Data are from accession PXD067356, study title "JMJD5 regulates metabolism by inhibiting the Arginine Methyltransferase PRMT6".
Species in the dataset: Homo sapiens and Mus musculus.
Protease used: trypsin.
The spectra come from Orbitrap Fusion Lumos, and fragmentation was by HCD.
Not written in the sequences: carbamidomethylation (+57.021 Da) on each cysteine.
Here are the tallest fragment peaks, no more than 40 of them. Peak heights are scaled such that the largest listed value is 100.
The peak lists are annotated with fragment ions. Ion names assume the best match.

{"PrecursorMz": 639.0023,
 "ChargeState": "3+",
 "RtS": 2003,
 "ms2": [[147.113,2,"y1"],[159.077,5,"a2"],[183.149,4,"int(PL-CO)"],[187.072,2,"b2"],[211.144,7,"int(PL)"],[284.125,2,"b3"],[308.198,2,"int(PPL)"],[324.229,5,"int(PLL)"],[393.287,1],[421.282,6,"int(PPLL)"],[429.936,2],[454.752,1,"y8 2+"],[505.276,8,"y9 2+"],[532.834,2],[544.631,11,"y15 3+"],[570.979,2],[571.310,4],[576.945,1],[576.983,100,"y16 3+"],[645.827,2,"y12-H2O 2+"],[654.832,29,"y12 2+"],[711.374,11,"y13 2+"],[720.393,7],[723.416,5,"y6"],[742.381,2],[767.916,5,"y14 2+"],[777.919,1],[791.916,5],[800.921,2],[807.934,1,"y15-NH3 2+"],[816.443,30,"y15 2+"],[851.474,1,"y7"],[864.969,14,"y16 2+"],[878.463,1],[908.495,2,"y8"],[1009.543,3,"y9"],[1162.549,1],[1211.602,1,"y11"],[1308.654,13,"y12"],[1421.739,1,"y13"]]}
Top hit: DAPPLLPSDTGQGYRTVK
Match confidence: high
Competing matches: none close
Modified residues: none
Calculated mass: 1913.9847 Da
Error: +0.2 ppm
Bonds covered: 11 of 17
Measured neutral mass: 1913.985 Da
Stretches of unproven order: D1-A2, S8-D9, G13-V17